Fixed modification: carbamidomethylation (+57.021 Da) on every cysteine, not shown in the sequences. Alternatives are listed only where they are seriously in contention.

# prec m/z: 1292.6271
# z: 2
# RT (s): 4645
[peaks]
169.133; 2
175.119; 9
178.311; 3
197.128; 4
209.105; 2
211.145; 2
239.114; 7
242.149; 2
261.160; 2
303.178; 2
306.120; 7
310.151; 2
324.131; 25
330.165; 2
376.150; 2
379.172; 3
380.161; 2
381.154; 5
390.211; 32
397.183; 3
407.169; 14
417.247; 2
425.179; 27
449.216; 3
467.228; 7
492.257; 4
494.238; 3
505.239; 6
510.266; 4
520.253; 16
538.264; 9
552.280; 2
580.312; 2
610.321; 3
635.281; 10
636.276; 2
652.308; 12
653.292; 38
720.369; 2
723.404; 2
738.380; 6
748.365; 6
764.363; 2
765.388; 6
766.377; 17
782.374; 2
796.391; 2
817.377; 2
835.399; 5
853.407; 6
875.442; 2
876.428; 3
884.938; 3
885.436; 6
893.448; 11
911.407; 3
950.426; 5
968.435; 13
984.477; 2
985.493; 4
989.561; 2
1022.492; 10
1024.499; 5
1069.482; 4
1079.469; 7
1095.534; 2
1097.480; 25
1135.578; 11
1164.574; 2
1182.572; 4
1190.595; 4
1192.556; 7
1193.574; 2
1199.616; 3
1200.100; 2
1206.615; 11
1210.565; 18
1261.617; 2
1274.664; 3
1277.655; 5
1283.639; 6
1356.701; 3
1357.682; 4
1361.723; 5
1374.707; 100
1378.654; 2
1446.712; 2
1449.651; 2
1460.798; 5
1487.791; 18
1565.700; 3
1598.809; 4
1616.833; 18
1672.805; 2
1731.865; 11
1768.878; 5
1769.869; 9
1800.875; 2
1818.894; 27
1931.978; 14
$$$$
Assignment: DAHTLDLSDELPAALEQIFDSQR - 0.90
Modified residues: none
Elemental formula: C111H174N30O41
Matched intensity: 84%
Cleavages seen: 20 of 22
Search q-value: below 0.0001
Source protein: Galectin-3-binding protein (LOC113939239, A0A6J2FLH2)
Taxon: Zalophus californianus
Peak annotations: 1374.707 [y12] | 653.292 [b6] | 390.211 [y3] | 1818.894 [y16] | 425.179 [b4] | 324.131 [b3] | 1097.480 [b10] | 1210.565 [b11] | 1487.791 [y13] | 1616.833 [y14] | 766.377 [b7] | 520.253 [b5-H2O] | 407.169 [b4-H2O] | 1931.978 [y17] | 968.435 [b9] | 652.308 [y5] | 1135.578 [y9] | 1731.865 [y15] | 1206.615 [y10] | 893.448 [y7] | 1022.492 [y8] | 635.281 [b6-H2O] | 538.264 [b5] | 175.119 [y1] | 306.120 [b3-H2O] | 1079.469 [b10-H2O] | 239.114 [HT internal] | 467.228 [HTLD internal] | 1192.556 [b11-H2O] | 853.407 [b8] | 765.388 [y6] | 1283.639 [precursor-H2O^2] | 748.365 [b7-H2O] | 505.239 [y4] | 738.380 [a7] | 950.426 [b9-H2O] | 1277.655 [y11] | 835.399 [b8-H2O] | 1598.809 [y14-H2O] | 1357.682 [y12-NH3] | 1190.595 [y21-H2O^2] | 1182.572 [a11] | 510.266 [a5] | 1069.482 [a10] | 397.183 [a4] | 1356.701 [y12-H2O] | 876.428 [y7-NH3] | 610.321 [PAALEQ internal] | 310.151 [AHT internal] | 303.178 [y2] | 209.105 [AH internal] | 211.145 [LP internal] | 1378.654 [b13] | 330.165 [TLD internal] | 261.160 [IF internal] | 875.442 [y7-H2O] | 242.149 [QI internal] | 1800.875 [y16-H2O]

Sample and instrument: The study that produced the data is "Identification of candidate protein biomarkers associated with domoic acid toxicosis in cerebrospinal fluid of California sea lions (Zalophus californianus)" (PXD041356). Taxon: Zalophus californianus. Experimental condition: material: cerebrospinal fluid; setting: stranded animals in rehabilitation, collected post-mortem. Proteolytic enzyme: trypsin. Analysis was carried out on Orbitrap Fusion Lumos.